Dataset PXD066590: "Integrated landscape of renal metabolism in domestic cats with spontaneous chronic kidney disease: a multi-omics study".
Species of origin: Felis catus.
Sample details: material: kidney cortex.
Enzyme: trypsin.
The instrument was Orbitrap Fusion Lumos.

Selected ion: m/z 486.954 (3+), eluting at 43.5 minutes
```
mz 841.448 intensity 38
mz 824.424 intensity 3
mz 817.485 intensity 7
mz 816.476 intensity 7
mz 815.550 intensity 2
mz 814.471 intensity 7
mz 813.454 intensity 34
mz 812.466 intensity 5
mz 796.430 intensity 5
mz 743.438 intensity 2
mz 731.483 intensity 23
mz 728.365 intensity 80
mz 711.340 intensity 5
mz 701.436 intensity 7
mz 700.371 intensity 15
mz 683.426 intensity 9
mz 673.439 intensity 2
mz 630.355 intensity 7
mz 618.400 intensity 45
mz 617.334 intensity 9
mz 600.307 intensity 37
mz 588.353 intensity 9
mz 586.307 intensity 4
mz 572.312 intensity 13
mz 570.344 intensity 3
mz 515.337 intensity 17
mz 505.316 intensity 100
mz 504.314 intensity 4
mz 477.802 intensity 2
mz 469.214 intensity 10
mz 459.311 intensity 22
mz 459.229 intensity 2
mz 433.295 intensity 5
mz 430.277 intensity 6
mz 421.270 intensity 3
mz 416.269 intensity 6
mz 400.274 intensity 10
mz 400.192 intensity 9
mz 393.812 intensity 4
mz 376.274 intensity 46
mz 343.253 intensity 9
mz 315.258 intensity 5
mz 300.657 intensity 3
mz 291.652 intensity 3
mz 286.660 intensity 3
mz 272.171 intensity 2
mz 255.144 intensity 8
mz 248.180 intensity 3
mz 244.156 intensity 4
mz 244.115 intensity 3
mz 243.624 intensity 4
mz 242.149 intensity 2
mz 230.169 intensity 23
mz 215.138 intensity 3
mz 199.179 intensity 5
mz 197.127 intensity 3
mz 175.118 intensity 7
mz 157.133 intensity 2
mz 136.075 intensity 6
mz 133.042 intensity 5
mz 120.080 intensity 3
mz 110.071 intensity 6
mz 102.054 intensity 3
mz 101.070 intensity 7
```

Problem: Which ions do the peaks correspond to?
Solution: imm Q at 101.070, imm E at 102.054, intact tag at 230.169, int. LQ at 242.149, b4^2 at 244.115, y2-H2O^2 at 244.156, b5-H2O^2 at 291.652, b5^2 at 300.657, y1 at 376.274, b3 at 400.192, y5-H2O^2 at 421.270, y5^2 at 430.277, b4-H2O at 469.214, y2 at 505.316, a5 at 572.312, b5 at 600.307, y3 at 618.400, a6 at 700.371, b6-NH3 at 711.340, b6 at 728.365, y4 at 731.483, a7 at 813.454, b7-NH3 at 824.424, b7 at 841.448

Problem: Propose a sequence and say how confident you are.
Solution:
* RQDSLQLIEK(tmt) - 99%

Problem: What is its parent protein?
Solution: Complement C3 (C3, A0ABI8ASK7), residues 1043 to 1052.

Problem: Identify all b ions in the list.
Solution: b3, b4, b5, b6 and b7.

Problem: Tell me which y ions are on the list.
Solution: y1, y2, y3, y4 and y5.

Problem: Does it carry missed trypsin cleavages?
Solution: Yes, 1: after R1.